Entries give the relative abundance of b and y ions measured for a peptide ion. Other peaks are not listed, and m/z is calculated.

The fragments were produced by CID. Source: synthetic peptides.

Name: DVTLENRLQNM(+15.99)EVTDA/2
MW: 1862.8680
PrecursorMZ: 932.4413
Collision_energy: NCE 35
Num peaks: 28
306.130 7 y3
405.198 4 y4
534.241 7 y5
558.277 4 b5
592.307 2 b10^2
653.806 2 y11^2
665.825 7 b11^2
681.276 7 y6
718.328 1 y12^2
730.346 39 b12^2
774.870 4 y13^2
779.880 100 b13^2
795.319 26 y7
825.394 9 y14^2
828.421 22 b7
830.404 59 b14^2
887.917 64 b15^2
923.378 46 y8
941.505 24 b8
1036.462 12 y9
1069.564 72 b9
1183.607 11 b10
1192.563 2 y10
1306.606 7 y11
1330.642 25 b11
1435.648 4 y12
1459.685 13 b12
1558.753 42 b13

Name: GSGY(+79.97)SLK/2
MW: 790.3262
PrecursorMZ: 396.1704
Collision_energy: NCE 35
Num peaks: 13
145.061 18 b2
147.113 8 y1
260.197 16 y2
295.633 5 y4^2
324.144 16 y5^2
347.229 8 y3
367.660 100 y6^2
445.112 4 b4
532.144 10 b5
590.259 10 y4
645.228 7 b6
647.280 93 y5
734.312 2 y6

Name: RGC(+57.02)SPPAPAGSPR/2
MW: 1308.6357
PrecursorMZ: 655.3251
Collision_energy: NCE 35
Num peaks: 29
214.130 1 b2
272.172 13 y2
359.204 3 y3
374.160 6 b3
412.198 5 b8^2
416.225 17 y4
425.233 10 y9^2
447.716 5 b9^2
461.193 37 b4
468.749 1 y10^2
476.227 6 b10^2
487.262 6 y5
519.743 5 b11^2
548.764 5 y11^2
558.245 3 b5
568.269 5 b12^2
577.275 3 y12^2
584.315 20 y6
726.335 69 b7
752.405 13 y8
823.388 2 b8
849.458 100 y9
894.425 22 b9
936.490 16 y10
951.447 17 b10
1038.479 63 b11
1096.520 9 y11
1135.531 10 b12
1153.542 45 y12

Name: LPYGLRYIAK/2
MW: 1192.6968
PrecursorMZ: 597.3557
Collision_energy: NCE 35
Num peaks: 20
211.144 3 b2
218.150 5 y2
374.207 2 b3
431.229 2 b4
432.242 3 b7^2
488.784 2 b8^2
492.287 15 y8^2
494.297 2 y4
524.303 4 b9^2
540.814 100 y9^2
544.313 1 b5
650.398 4 y5
700.414 2 b6
763.482 2 y6
820.504 14 y7
863.477 5 b7
976.561 14 b8
983.567 16 y8
1047.599 16 b9
1080.620 3 y9